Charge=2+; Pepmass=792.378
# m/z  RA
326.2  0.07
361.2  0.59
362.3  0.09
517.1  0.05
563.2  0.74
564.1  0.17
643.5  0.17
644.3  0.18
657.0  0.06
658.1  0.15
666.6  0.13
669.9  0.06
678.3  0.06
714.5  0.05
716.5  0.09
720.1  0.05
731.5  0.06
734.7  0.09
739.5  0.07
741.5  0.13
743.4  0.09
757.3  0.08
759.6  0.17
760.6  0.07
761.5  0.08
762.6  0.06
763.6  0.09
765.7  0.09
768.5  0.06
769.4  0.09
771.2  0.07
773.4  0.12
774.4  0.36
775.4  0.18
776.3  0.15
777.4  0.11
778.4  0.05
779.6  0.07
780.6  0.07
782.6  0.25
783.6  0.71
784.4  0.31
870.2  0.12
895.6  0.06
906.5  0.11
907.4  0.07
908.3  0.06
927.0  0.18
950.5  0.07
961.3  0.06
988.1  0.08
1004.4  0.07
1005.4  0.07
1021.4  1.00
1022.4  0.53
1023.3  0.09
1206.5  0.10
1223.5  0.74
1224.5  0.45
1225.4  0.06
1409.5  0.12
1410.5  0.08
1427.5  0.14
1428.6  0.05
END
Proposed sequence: RGPGLYYVDSDGER
Confidence in the match: 99%
Molecular formula: C68H102N20O24; Intensity explained: 55%; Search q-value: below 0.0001; Observed mass: 1582.741 Da
Ions assigned: 1021.4 = b9 | 563.2 = y5 | 1223.5 = b11 | 783.6 = precursor-H2O^2 | 361.2 = y3 | 1022.4 = b9 M+1 | 1224.5 = b11 M+1 | 644.3 = b6 | 564.1 = y5 M+1 | 1427.5 = y13 | 1409.5 = b13 | 906.5 = b8 | 1206.5 = b11-NH3 | 362.3 = y3 M+1 | 907.4 = b8 M+1 | 1004.4 = b9-NH3 | 678.3 = y6 | 1428.6 = y13 M+1

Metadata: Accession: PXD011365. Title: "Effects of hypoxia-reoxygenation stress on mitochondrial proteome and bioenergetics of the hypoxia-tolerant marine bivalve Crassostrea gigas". The sample analysed here came from Magallana gigas. Experimental condition: material: gill mitochondria; extract: phosphoprotein-enriched mitochondrial proteins. Protein digestion was performed with trypsin. The fragment scans are low resolution (about ±0.5 m/z).